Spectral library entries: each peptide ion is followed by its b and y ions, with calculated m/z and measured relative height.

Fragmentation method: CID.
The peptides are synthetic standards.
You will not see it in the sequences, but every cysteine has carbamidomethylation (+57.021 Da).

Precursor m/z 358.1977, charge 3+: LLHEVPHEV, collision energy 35
• 118.086 <59> = y1
• 227.175 <23> = b2
• 241.124 <78> = y4^2
• 247.129 <40> = y2
• 247.142 <40> = b4^2
• 290.658 <10> = y5^2
• 296.676 <170> = b5^2
• 345.203 <10> = b6^2
• 364.234 <50> = b3
• 384.188 <16> = y3
• 413.732 <117> = b7^2
• 423.709 <184> = y7^2
• 478.253 <129> = b8^2
• 480.251 <999> = y8^2
• 481.241 <556> = y4
• 493.277 <56> = b4
• 580.309 <20> = y5
• 592.345 <24> = b5
• 689.398 <5> = b6
• 709.352 <21> = y6
• 826.457 <1> = b7
• 846.410 <1> = y7

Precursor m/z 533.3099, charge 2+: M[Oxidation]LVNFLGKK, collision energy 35
• 223.160 <7> = y4^2
• 261.127 <275> = b2
• 275.208 <45> = y2
• 332.229 <160> = y3
• 353.716 <5> = y6^2
• 360.195 <457> = b3
• 403.250 <81> = y7^2
• 445.313 <170> = y4
• 459.792 <55> = y8^2
• 474.238 <86> = b4
• 592.382 <149> = y5
• 621.307 <89> = b5
• 706.425 <818> = y6
• 734.391 <80> = b6
• 791.412 <27> = b7
• 805.493 <999> = y7
• 918.577 <75> = y8
• 919.507 <140> = b8

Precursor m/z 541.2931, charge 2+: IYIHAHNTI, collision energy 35
• 233.150 <42> = y2
• 264.152 <1> = b4^2
• 277.155 <257> = b2
• 278.148 <28> = y5^2
• 346.677 <52> = y6^2
• 347.193 <52> = y3
• 368.200 <15> = b6^2
• 390.239 <38> = b3
• 403.219 <161> = y7^2
• 425.222 <189> = b7^2
• 475.746 <999> = b8^2
• 484.751 <236> = y8^2
• 527.298 <85> = b4
• 555.289 <95> = y5
• 598.335 <51> = b5
• 692.347 <255> = y6
• 735.394 <147> = b6
• 805.432 <285> = y7
• 849.437 <82> = b7
• 950.484 <20> = b8
• 968.495 <37> = y8

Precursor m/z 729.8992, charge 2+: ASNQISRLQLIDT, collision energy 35
• 235.092 <16> = y2
• 273.119 <4> = b3
• 348.177 <31> = y3
• 379.201 <1> = b7^2
• 401.178 <19> = b4
• 435.743 <4> = b8^2
• 461.261 <67> = y4
• 473.272 <2> = y8^2
• 499.773 <83> = b9^2
• 514.262 <35> = b5
• 556.315 <793> = b10^2
• 589.319 <59> = y5
• 601.294 <18> = b6
• 612.857 <999> = b11^2
• 650.865 <15> = y11^2
• 670.370 <546> = b12^2
• 694.381 <11> = y12^2
• 702.403 <114> = y6
• 757.395 <62> = b7
• 858.504 <25> = y7
• 870.479 <135> = b8
• 945.536 <76> = y8
• 998.538 <269> = b9
• 1058.620 <23> = y9
• 1111.622 <230> = b10
• 1186.679 <9> = y10
• 1224.706 <79> = b11
• 1300.722 <1> = y11
• 1339.733 <1> = b12

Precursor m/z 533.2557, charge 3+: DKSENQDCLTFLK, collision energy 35
• 166.084 <2> = b3^2
• 204.136 <4> = y3^2
• 230.606 <8> = b4^2
• 244.129 <260> = b2
• 254.660 <16> = y4^2
• 260.197 <140> = y2
• 287.627 <74> = b5^2
• 311.202 <54> = y5^2
• 331.161 <39> = b3
• 351.656 <484> = b6^2
• 407.265 <422> = y3
• 409.170 <645> = b7^2
• 448.731 <301> = y7^2
• 460.204 <260> = b4
• 489.185 <496> = b8^2
• 508.313 <999> = y4
• 512.760 <239> = y8^2
• 545.727 <225> = b9^2
• 569.782 <264> = y9^2
• 574.247 <408> = b5
• 596.251 <168> = b10^2
• 621.397 <779> = y5
• 634.303 <51> = y10^2
• 669.785 <345> = b11^2
• 677.819 <913> = y11^2
• 702.305 <131> = b6
• 726.327 <669> = b12^2
• 741.867 <11> = y12^2
• 781.428 <705> = y6
• 817.332 <130> = b7
• 896.455 <520> = y7
• 977.363 <56> = b8
• 1024.513 <12> = y8
• 1090.447 <11> = b9
• 1138.556 <3> = y9
• 1191.495 <11> = b10
• 1267.599 <1> = y10
• 1338.563 <2> = b11

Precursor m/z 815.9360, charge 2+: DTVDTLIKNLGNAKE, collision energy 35
• 276.155 <112> = y2
• 316.150 <66> = b3
• 347.193 <81> = y3
• 373.196 <3> = y7^2
• 431.177 <83> = b4
• 437.243 <7> = y8^2
• 461.235 <65> = y4
• 518.257 <288> = y5
• 532.225 <153> = b5
• 550.327 <21> = y10^2
• 557.311 <6> = b10^2
• 585.822 <8> = b11^2
• 600.851 <560> = y11^2
• 631.341 <182> = y6
• 642.843 <18> = b12^2
• 645.309 <291> = b6
• 658.364 <296> = y12^2
• 678.362 <109> = b13^2
• 707.899 <239> = y13^2
• 742.409 <91> = b14^2
• 745.384 <605> = y7
• 758.393 <999> = b7
• 758.422 <999> = y14^2
• 873.479 <942> = y8
• 886.488 <23> = b8
• 986.563 <817> = y9
• 1000.531 <140> = b9
• 1099.647 <326> = y10
• 1113.615 <288> = b10
• 1170.636 <77> = b11
• 1200.695 <218> = y11
• 1284.679 <145> = b12
• 1315.722 <199> = y12
• 1355.717 <250> = b13
• 1414.790 <19> = y13
• 1483.812 <7> = b14

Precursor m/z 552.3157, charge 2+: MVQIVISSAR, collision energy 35
• 175.119 <43> = y1
• 231.116 <150> = b2
• 246.156 <116> = y2
• 267.156 <2> = y5^2
• 316.690 <16> = y6^2
• 333.188 <548> = y3
• 359.175 <473> = b3
• 373.232 <10> = y7^2
• 420.220 <790> = y4
• 437.261 <525> = y8^2
• 472.259 <468> = b4
• 486.795 <61> = y9^2
• 533.304 <999> = y5
• 571.327 <600> = b5
• 632.373 <740> = y6
• 684.411 <561> = b6
• 745.457 <608> = y7
• 771.443 <421> = b7
• 858.475 <60> = b8
• 873.515 <523> = y8
• 929.512 <18> = b9
• 972.584 <29> = y9